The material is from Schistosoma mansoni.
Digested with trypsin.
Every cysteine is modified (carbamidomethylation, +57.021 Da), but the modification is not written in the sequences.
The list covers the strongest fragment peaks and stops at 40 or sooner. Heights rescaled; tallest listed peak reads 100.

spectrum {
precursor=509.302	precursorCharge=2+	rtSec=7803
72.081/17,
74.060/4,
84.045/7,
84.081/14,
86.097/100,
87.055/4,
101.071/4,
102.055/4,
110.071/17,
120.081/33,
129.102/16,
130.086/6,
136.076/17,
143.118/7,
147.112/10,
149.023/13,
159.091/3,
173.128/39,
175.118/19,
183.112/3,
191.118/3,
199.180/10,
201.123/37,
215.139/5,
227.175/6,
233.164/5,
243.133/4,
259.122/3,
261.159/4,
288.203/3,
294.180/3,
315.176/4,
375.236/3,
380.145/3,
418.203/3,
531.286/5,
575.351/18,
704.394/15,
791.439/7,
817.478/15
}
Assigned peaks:
ion	m/z
y1 +R	175.118
y3 +LS	375.236
y5 +SI	575.351
y6 +E	704.394
y7 +L	817.478
b2 +SL	201.123
b2-H2O	183.112
a2	173.128
internal LL-CO	199.180
internal LE-CO	215.139
internal LL	227.175
internal LE	243.133
E-H2O immonium	84.045
L/I immonium	86.097
E immonium	102.055
Putative peptide: SLLESILSR [98%]
PTMs: none | Formula: C44H80N12O15 | Monoisotopic mass: 1016.5866 Da | Source protein: EKC/KEOPS complex subunit CGI121 (A0A5K4F1A2) | Species: Schistosoma mansoni | Neutral mass: 1016.589 Da | Stretches of unproven order: S1-L2, S5-I6, L7-S8